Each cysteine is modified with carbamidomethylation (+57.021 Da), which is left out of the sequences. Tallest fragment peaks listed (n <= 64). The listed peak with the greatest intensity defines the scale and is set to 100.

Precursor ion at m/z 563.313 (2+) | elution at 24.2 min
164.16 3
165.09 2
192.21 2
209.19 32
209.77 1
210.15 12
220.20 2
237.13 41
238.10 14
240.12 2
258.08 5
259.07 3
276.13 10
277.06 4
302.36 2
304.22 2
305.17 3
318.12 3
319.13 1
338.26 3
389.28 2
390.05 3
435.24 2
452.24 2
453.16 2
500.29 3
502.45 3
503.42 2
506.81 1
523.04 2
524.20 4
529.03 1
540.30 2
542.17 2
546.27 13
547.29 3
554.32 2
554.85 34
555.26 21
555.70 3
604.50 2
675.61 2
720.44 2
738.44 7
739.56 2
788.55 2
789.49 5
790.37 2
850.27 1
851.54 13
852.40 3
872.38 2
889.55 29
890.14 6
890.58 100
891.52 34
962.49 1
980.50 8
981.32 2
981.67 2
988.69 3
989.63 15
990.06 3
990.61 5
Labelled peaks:
ion	m/z
b_2	237.13
a_2	209.19
y_8	889.55
precursor-NH3²⁺	555.26
y_2	276.13
y_2-H2O	258.08
b_3	338.26
y_9	988.69
y_4	502.45
b_4	452.24
y_7	788.55
Peptide call: HVTNATLIEK (confidence 99%)
PTMs: none
Theoretical neutral mass: 1124.6190 Da
Share of listed intensity explained: 30%
Backbone bonds with an ion: 6 of 9
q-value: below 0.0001
Protein match: NADH dehydrogenase [ubiquinone] 1 beta subcomplex subunit 9 (AB1Y20_005085, A0AB34J5I7)
Position in protein: 46-55
Protein's organism: Prymnesium parvum
Neutral mass: 1124.611 Da
Order not shown by the fragments: A5-T6, E9-K10

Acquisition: The sample was taken from Prymnesium parvum. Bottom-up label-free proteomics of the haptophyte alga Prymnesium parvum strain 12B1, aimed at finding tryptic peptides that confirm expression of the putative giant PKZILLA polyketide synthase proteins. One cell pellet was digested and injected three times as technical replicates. Sample details: strain: 12B1; material: lyophilized cell pellet; extract: tryptic peptides (urea/SDS lysate). The proteins were cleaved with trypsin. The mass spectrometer used was Orbitrap Fusion, with CID as the fragmentation method. Fragment m/z values are accurate only to about 0.5.